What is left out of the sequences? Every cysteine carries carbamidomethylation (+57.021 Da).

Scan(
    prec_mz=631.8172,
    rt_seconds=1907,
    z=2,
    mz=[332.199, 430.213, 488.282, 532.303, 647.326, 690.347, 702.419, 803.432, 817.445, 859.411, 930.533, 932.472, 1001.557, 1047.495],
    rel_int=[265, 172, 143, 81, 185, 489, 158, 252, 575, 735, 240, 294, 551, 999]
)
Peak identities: 488.282: y4, 690.347: y6, 803.432: y7, 932.472: y8, 1047.495: y9
ID: SKDEISDALER (very strong, 99%)
PTMs: none
Formula: C51H87N15O22
Calculated monoisotopic mass: 1261.6150 Da
Mass error: +3.8 ppm
Matched intensity: 42%
Cleavages seen: 5 of 10
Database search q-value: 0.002
Observed mass: 1261.620 Da
Termini: one end was not made by the enzyme
Stretches of unproven order: S1-K2, S6-D7, A8-R11

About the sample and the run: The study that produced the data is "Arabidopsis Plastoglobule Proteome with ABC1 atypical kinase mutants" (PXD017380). Source species: Arabidopsis thaliana. The sample: strain: Col-0; time: 2.5 weeks growth; medium: soil, 16 hour photoperiod. The protein sample was treated with trypsin for digestion. Mass spectrometer: Q Exactive.